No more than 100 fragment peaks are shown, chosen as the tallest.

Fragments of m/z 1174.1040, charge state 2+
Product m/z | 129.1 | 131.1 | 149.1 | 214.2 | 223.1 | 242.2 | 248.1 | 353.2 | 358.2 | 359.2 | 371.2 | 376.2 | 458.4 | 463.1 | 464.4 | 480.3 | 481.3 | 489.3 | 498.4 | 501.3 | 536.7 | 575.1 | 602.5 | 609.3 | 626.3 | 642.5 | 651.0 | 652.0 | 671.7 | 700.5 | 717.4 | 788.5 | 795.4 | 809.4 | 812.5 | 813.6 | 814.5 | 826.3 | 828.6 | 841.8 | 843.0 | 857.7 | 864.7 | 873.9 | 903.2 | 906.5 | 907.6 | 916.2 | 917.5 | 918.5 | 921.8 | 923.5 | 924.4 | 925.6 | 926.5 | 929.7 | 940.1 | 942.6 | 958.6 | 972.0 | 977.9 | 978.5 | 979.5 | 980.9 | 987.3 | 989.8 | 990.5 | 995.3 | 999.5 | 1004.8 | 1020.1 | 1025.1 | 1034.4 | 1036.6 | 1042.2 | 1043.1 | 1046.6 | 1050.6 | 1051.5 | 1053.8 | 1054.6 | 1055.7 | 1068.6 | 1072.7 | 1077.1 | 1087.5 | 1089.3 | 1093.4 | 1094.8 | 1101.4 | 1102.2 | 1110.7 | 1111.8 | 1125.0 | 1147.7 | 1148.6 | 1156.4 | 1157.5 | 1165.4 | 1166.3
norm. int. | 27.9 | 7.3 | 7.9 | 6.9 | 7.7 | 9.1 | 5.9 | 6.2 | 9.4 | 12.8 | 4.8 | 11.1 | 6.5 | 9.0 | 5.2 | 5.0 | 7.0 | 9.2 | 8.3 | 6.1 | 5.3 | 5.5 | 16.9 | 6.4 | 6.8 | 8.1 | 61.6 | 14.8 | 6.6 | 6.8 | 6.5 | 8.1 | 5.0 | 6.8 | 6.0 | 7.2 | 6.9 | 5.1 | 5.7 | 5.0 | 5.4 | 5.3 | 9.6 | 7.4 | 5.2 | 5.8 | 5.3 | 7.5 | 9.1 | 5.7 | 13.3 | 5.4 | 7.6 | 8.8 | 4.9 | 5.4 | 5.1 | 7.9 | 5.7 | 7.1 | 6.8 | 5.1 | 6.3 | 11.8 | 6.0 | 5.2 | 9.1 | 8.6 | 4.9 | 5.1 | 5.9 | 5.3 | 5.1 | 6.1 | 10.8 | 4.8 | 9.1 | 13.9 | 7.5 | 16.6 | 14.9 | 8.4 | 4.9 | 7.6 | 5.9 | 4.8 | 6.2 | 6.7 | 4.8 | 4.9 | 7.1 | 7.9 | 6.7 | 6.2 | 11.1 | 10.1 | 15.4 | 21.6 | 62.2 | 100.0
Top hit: QLKQQWEMKTEEADLLQTK - almost certain, 99%
Modifications: none
Chemical formula: C102H167N27O34S
Monoisotopic mass: 2346.1889 Da
Share of listed intensity explained: 35%
Backbone bonds with an ion: 14 of 18
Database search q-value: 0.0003
Source protein: Structural maintenance of chromosomes protein 2 (SMC2, O95347)
Species: Homo sapiens
Precursor neutral mass: 2346.193 Da
Matched peaks: y1-H2O 129.1, a2 214.2, b2 242.2, y2 248.1, b3-NH3 353.2, y3-H2O 358.2, y3-NH3 359.2, y3 376.2, b4-H2O 480.3, b4-NH3 481.3, y4 489.3, b4 498.4, y5 602.5, b5-NH3 609.3, b5 626.3, y6-NH3 700.5, y6 717.4, y7 788.5, b6-NH3 795.4, b6 812.5, y8 917.5, y8 isotope 918.5, b7-H2O 923.5, b7-NH3 924.4, y15++ 925.6, y9 1046.6, b17++ 1050.6, y17++ 1053.8, b8 1072.7, y10 1147.7, y10 isotope 1148.6, precursor-H2O++ 1165.4

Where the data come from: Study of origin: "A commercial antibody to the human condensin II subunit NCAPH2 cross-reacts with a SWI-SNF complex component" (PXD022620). Sample: Homo sapiens. Experimental condition: extract: on-bead tryptic digest of immunoprecipitate; method: Orbitrap Fusion. The proteins underwent trypsin digestion. Fragmentation = HCD. Fragment masses are of low resolution, good to about 0.5 m/z.